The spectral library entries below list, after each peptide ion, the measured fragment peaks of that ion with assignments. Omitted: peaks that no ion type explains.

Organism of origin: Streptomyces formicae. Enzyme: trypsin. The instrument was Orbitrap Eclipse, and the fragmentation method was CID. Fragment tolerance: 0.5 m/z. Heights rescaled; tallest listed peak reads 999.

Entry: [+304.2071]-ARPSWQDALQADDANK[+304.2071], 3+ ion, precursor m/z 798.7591
1. 1249.72	133 [y9]
2. 938.44	169 [y6 13C]
3. 937.43	257 [y6]
4. 915.91	257 [b14(2+)]
5. 880.34	631 [b13(2+)]
6. 867.41	164 [y5 13C]
7. 866.45	251 [y5]
8. 822.34	163 [b12(2+)]
9. 765.32	494 [b11(2+)]
10. 752.41	124 [y4 13C]
11. 751.43	415 [y4]
12. 746.90	999 [y11(2+)]
13. 729.87	594 [b10(2+)]
14. 665.33	272 [b9(2+)]
15. 637.36	171 [y3 13C]
16. 636.37	442 [y3]
17. 573.26	510 [b7(2+)]
18. 565.37	296 [y2]
19. 451.32	238 [y1]
Assignment confidence: almost certain, 99%

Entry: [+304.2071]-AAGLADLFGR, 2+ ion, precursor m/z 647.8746
1. 1120.59	51 [b9]
2. 1063.66	77 [b8]
3. 920.35	34 [y9 13C]
4. 919.46	199 [y9]
5. 916.53	122 [b7]
6. 848.46	142 [y8]
7. 804.31	56 [b6 13C]
8. 803.49	994 [b6]
9. 688.40	61 [b5]
10. 678.37	36 [y6]
11. 638.83	217 [precursor-H2O(2+)]
12. 618.33	36 [b4 13C]
13. 617.53	131 [b4]
14. 607.34	57 [y5]
15. 504.27	40 [b3]
16. 493.24	71 [y4 13C]
17. 492.28	999 [y4]
18. 447.32	82 [b2]
19. 376.21	157 [b1]
20. 348.24	33 [a1]
Assignment confidence: almost certain, 99%

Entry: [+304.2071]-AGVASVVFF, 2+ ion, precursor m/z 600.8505
1. 889.50	116 [b7 13C]
2. 888.55	999 [b7]
3. 790.41	28 [b6 13C]
4. 789.48	266 [b6]
5. 750.39	32 [y7-H2O]
6. 690.41	26 [b5]
7. 591.86	58 [precursor-H2O(2+)]
8. 532.32	50 [b3]
9. 412.21	121 [y3]
10. 395.24	195 [y3-NH3]
11. 313.16	537 [y2]
Assignment confidence: almost certain, 99%

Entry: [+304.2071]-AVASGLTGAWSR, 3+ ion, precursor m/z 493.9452
1. 803.52	75 [b6]
2. 785.47	28 [b6-H2O]
3. 691.28	36 [b5 13C]
4. 690.41	198 [b5]
5. 678.37	73 [y6 13C]
6. 677.36	300 [y6]
7. 633.35	65 [b4]
8. 609.89	159 [b10(2+)]
9. 577.30	133 [y5 13C]
10. 576.27	582 [y5]
11. 546.35	140 [b3]
12. 520.13	34 [y4 13C]
13. 519.18	138 [y4]
14. 516.77	221 [b9(2+)]
15. 488.00	999 [precursor-H2O(3+)]
16. 481.30	69 [b8(2+)]
17. 475.35	77 [b2]
18. 472.27	311 [b8-H2O(2+)]
19. 467.68	36 [y9(2+)]
20. 452.69	999 [b7(2+)]
21. 449.11	69 [y3 13C]
22. 448.20	231 [y3]
23. 424.18	46 [y8(2+)]
24. 402.25	355 [b6(2+)]
25. 339.15	104 [y6(2+)]
26. 262.12	89 [y2]
Assignment confidence: almost certain, 99%